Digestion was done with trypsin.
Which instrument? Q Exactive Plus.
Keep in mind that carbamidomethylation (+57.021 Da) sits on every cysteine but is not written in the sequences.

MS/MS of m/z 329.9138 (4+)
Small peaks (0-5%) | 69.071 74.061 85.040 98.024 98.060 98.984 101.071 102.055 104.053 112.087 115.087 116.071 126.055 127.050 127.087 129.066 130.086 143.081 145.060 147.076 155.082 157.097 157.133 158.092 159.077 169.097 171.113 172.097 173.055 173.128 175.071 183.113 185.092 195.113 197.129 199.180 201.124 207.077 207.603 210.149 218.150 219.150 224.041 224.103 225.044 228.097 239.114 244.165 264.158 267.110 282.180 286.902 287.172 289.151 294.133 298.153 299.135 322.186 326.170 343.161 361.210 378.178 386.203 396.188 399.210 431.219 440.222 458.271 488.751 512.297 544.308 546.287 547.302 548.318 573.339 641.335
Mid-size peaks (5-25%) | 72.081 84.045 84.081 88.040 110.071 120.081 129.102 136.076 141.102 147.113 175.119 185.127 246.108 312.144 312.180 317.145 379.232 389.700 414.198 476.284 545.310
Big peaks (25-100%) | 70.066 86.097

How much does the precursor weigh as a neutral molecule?
1315.626 Da, which is the difference m/z − 1.00728 multiplied by 4.

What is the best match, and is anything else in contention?
DGPAPTHELSHR (confidence 0.99)

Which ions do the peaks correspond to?
m/z 70.066: immonium P
m/z 74.061: immonium T
m/z 84.045: immonium E-H2O
m/z 86.097: immonium L/I
m/z 88.040: a1+
m/z 102.055: immonium E
m/z 110.071: immonium H
m/z 112.087: immonium R-NH3
m/z 127.087: int. GP-CO
m/z 141.102: int. PA-CO
m/z 145.060: a2+
m/z 155.082: int. GP
m/z 158.092: y1-NH3+
m/z 169.097: int. PA
m/z 173.055: b2+
m/z 173.128: int. LS-CO
m/z 175.119: y1+
m/z 183.113: int. LS-H2O
m/z 201.124: int. LS
m/z 239.114: int. TH
m/z 267.110: int. HE
m/z 286.902: y10++++
m/z 312.180: y2+
m/z 326.170: y8+++
m/z 389.700: y6++
m/z 399.210: y3+
m/z 431.219: y7-H2O++
m/z 440.222: y7++
m/z 488.751: y8++
m/z 512.297: y4+
m/z 641.335: y5+